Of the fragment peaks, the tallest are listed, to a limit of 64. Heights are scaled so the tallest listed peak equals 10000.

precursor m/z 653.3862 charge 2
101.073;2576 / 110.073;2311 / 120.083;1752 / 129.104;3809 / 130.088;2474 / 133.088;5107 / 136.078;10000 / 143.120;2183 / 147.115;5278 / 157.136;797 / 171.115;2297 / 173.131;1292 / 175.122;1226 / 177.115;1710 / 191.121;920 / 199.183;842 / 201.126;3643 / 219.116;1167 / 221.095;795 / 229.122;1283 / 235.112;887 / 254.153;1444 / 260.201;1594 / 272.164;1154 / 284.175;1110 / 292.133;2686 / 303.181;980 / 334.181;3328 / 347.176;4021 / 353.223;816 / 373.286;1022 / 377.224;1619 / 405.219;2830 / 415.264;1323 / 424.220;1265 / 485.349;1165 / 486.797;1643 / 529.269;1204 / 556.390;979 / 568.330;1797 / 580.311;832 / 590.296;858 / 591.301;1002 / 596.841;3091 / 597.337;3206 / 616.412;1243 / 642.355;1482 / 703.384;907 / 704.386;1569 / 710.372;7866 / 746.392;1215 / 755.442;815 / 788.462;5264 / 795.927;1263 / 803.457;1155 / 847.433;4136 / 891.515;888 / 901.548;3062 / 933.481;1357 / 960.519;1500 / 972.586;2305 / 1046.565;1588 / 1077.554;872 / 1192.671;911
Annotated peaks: 129.104 y1-H2O, 130.088 y1-NH3, 136.078 imm(Y), 143.120 a2, 147.115 y1, 171.115 b2, 221.095 internal GY, 235.112 internal YA, 260.201 y2, 292.133 internal GYA, 334.181 b3, 373.286 y3, 377.224 a4, 405.219 b4, 486.797 y9(2+), 568.330 y10(2+), 596.841 y11(2+), 597.337 y11(2+) 13C, 616.412 y5, 788.462 y7, 901.548 y8, 933.481 b9, 972.586 y9, 1046.565 b10, 1192.671 y11
Suggested sequence: IGYALGDKDIIK (99%)
Modifications: none; Cleavages seen: 9 of 11; Species: Carnobacterium divergens; Observed mass: 1304.758 Da
Probable second peptide in the scan: DIDSAVIATDAGR [z=2] - 175.122 y1, 229.122 b2, 303.181 y3, 590.296 y6, 703.384 y7, 960.519 y10

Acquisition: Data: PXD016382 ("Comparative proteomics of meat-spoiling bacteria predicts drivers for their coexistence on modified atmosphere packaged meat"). Recorded for this sample: material: bacterial cells; medium: meat simulation medium; time: exponential growth phase. The protease here was trypsin. The instrument was Q Exactive HF-X, and the fragmentation method was HCD.